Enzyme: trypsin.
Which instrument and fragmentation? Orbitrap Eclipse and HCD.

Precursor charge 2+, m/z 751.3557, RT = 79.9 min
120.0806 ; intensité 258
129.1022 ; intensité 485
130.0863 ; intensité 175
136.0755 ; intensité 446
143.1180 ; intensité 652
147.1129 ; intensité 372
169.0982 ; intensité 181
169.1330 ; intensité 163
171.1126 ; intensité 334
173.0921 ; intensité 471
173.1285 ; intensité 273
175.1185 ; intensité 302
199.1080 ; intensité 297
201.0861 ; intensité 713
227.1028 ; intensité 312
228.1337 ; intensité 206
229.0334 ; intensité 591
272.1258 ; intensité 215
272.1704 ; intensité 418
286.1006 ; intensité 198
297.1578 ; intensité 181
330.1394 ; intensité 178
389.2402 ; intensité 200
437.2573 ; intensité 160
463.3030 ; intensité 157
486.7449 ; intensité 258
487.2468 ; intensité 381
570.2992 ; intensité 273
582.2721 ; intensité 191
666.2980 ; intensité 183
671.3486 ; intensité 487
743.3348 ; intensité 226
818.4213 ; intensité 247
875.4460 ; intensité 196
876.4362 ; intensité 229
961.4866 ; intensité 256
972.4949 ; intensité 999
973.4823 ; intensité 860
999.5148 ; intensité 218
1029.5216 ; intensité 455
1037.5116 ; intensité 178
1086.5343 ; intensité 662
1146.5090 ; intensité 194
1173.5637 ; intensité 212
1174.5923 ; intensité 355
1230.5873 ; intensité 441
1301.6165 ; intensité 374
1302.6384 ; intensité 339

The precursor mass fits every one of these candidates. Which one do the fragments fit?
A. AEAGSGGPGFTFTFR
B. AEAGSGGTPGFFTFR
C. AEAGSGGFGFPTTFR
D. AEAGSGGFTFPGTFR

A
Per candidate, the matched b and y ions number 14 for A, 11 for B, 10 for C and 10 for D.

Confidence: 99%
Peak annotations: 972.4949 (y8); 201.0861 (b2); 1086.5343 (y10); 671.3486 (y5); 173.0921 (a2); 1029.5216 (y9); 1230.5873 (y12); 1301.6165 (y13); 175.1185 (y1); 570.2992 (y4); 120.0806 (F immonium); 486.7449 (y8^2); 818.4213 (y6); 272.1258 (b3); 1173.5637 (y11); 875.4460 (y7)